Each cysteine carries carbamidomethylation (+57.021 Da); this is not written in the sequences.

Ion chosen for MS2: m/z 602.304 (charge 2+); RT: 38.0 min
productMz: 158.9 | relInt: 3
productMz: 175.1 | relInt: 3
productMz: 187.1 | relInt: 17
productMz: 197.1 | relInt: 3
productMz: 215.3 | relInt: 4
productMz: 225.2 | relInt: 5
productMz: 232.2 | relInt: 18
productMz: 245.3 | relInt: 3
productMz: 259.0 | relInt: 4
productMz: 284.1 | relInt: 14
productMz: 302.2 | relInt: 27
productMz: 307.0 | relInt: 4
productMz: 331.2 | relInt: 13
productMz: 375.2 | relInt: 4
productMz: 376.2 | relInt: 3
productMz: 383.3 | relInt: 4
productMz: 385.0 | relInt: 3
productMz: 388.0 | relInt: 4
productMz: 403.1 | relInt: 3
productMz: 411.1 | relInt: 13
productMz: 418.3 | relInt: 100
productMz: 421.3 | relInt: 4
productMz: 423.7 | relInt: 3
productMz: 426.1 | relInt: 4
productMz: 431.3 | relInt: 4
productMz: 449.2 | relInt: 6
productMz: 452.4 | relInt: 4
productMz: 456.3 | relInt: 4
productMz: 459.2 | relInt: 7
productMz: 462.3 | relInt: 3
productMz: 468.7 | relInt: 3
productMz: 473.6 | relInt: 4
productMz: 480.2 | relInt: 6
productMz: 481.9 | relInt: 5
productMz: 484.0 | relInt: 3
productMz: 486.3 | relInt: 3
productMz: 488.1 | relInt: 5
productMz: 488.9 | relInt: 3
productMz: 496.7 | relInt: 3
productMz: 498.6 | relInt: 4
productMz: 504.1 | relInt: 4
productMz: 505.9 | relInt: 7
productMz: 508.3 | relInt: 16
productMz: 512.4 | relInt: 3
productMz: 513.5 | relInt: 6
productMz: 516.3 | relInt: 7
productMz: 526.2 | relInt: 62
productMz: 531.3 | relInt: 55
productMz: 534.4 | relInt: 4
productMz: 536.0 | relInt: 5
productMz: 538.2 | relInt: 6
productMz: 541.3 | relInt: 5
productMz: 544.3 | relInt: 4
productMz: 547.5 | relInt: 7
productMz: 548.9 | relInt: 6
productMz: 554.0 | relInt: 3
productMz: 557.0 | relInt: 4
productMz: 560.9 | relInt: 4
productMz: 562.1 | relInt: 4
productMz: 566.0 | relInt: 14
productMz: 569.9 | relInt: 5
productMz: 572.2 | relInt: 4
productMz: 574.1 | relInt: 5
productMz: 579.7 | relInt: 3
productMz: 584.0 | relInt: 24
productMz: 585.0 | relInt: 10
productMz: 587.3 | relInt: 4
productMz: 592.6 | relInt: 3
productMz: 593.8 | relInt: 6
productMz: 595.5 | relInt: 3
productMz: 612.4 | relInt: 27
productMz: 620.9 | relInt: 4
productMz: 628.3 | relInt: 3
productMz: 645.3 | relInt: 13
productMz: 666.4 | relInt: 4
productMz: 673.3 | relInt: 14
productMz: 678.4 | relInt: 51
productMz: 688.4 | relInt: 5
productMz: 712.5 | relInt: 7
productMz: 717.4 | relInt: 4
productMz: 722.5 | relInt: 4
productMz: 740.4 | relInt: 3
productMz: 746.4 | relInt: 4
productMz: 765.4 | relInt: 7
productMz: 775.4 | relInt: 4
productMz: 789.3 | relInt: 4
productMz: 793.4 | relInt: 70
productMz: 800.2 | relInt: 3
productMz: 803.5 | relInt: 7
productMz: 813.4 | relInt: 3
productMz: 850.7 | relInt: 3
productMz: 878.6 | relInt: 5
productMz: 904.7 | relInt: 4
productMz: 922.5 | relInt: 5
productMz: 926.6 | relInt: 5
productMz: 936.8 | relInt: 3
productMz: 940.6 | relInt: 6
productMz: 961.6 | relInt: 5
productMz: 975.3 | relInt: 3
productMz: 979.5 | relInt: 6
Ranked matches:
#1 [-17.0265]-QLGEDFISVGR, very high
Elemental formula: C53H82N14O18
Calculated mass: 1202.5932 Da
Matched intensity: 50%
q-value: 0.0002
Observed mass: 1202.593 Da
Identified fragments:
- y1, 175.1
- a2, 197.1
- b2, 225.2
- y2, 232.2
- y3, 331.2
- a4, 383.3
- b4, 411.1
- y4, 418.3
- b5-18, 508.3
- b5, 526.2
- y5, 531.3
- a6, 645.3
- b6, 673.3
- y6, 678.4
- y7-18, 775.4
- y7, 793.4
- y8, 922.5
- y9, 979.5

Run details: The sample: run type: fraction series; organism: Candidatus Nanohaloarchaeum antarcticus with Halorubrum lacusprofundi (enrichment co-culture); material: cells (whole cell protein extract); extract: SDS-PAGE gel slice, in-gel trypsin digest; fraction: gel slice 95-175 kDa. The digesting enzyme was trypsin. These spectra were measured on Orbitrap Fusion Lumos. Low-resolution MS/MS; allow 0.5 m/z on fragment masses.